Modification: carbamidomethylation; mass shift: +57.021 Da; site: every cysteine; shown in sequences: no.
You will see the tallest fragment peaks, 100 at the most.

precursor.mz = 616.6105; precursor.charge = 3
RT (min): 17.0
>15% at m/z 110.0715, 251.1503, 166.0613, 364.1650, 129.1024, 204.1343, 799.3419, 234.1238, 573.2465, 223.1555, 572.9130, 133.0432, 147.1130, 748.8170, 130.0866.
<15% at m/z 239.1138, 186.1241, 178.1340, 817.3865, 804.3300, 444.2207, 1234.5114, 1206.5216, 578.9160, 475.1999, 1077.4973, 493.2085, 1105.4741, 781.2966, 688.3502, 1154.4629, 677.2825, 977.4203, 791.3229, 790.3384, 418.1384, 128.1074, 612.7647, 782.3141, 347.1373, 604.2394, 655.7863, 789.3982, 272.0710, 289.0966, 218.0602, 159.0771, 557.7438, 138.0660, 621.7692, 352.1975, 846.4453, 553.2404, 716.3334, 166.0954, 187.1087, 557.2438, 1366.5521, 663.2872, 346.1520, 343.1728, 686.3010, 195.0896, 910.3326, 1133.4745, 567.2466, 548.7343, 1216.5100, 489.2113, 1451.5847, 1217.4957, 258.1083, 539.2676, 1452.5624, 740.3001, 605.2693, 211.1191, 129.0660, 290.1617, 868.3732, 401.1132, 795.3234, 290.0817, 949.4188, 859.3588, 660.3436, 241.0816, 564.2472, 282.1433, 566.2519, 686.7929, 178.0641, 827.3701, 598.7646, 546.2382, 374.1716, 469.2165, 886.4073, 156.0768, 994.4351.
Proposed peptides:
1) IHTGERPFECQECGK - 99%
PTMs: only the fixed ones; Cleavages seen: 11 of 14; Observed mass: 1846.810 Da; Residues whose order the peaks leave open: G4-E5, P7-F8, C10-Q11
Peak labels: 110.0715 = immonium H, 129.1024 = y1-H2O, 130.0866 = y1-NH3, 133.0432 = immonium C(cam), 147.1130 = y1, 159.0771 = TG internal, 186.1241 = y2-H2O, 187.1087 = y2-NH3, 204.1343 = y2, 211.1191 = HT-CO internal, 218.0602 = CG internal, 223.1555 = a2, 239.1138 = HT internal, 251.1503 = b2, 258.1083 = QE internal, 272.0710 = EC-H2O internal, 289.0966 = CQ internal, 290.0817 = EC internal, 343.1728 = GER internal, 346.1520 = y3-H2O, 347.1373 = y3-NH3, 352.1975 = b3, 364.1650 = y3, 374.1716 = PFE internal, 418.1384 = ECQ internal, 444.2207 = TGER internal, 475.1999 = y4-H2O, 493.2085 = y4, 578.9160 = y14+++, 604.2394 = y5-NH3, 655.7863 = y10++, 740.3001 = y12-NH3++, 748.8170 = y12++, 781.2966 = y6, 790.3384 = y13-H2O++, 799.3419 = y13++, 859.3588 = y14-NH3++, 910.3326 = y7, 1154.4629 = y9

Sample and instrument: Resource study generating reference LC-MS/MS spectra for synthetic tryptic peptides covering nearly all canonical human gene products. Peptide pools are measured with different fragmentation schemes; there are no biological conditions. Recorded for this sample: run type: standard. Precursor fragmentation: HCD. These are synthetic peptides, not a digest.